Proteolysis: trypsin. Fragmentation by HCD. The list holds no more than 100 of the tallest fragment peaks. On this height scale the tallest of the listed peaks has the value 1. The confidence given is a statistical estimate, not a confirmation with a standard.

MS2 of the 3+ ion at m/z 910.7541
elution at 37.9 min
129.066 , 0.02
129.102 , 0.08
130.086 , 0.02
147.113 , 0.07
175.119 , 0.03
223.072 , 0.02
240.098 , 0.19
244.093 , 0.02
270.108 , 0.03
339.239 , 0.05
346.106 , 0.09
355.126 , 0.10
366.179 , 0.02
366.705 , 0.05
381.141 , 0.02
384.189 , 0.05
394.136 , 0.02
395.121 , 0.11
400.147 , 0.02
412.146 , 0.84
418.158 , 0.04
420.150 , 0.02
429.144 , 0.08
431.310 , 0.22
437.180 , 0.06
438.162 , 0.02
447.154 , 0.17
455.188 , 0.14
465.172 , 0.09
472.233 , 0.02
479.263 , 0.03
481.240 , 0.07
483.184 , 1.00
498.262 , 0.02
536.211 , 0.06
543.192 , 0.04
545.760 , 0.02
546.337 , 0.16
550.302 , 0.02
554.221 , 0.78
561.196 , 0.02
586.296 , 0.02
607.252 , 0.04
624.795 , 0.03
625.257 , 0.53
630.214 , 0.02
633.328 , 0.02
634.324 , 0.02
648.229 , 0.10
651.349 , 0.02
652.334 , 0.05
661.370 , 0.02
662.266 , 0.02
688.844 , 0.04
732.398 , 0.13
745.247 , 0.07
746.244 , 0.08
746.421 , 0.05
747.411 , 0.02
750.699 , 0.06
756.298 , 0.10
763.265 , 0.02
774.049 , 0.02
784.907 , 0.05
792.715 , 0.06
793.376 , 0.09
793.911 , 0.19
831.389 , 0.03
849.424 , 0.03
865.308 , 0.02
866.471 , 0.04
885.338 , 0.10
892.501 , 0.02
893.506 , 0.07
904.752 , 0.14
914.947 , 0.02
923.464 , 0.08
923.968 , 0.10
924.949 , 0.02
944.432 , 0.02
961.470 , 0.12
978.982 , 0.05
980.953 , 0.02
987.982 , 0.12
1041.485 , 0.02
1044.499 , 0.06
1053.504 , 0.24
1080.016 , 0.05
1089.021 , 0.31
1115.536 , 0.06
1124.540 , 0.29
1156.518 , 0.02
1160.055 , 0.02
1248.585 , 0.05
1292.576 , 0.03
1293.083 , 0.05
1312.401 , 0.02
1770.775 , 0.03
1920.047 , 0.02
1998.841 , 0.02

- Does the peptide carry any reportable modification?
  Yep: cyclisation to pyroglutamate on the N-terminus.

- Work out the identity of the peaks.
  {"int GA": 129.066, "y1-H2O": 129.102, "y1-NH3": 130.086, "y1": 147.113, "b2-NH3": 223.072, "b2": 240.098, "int QD": 244.093, "int PLK": 339.239, "b3": 355.126, "y6^2+": 366.705, "b4-H2O": 394.136, "b4-NH3": 395.121, "b4": 412.146, "y3": 431.310, "a5": 455.188, "b5-H2O": 465.172, "y9-H2O^2+": 472.233, "y9^2+": 481.240, "b5": 483.184, "b6-H2O": 536.211, "y10^2+": 545.760, "y4": 546.337, "b6": 554.221, "b7-H2O": 607.252, "y12^2+": 624.795, "b7": 625.257, "y13^2+": 688.844, "y6": 732.398, "b8": 756.298, "y15-H2O^2+": 784.907, "y23^3+": 792.715, "y15^2+": 793.911, "y16-NH3^2+": 849.424, "b9": 885.338, "p-H2O^3+": 904.752, "y17-NH3^2+": 914.947, "y17^2+": 923.464, "y17^2+ 13C": 923.968, "y9": 961.470, "y18-H2O^2+": 978.982, "y18^2+": 987.982, "y19-H2O^2+": 1044.499, "y19^2+": 1053.504, "y20-H2O^2+": 1080.016, "y20^2+": 1089.021, "y21-H2O^2+": 1115.536, "y21^2+": 1124.540, "y22^2+": 1160.055, "y12": 1248.585, "b25^2+": 1292.576, "b25^2+ 13C": 1293.083, "b20": 1998.841}

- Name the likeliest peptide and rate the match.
  * (pyro)-QQDGAAAMEMQPLKSAEGGDADDRKK - very strong, 99%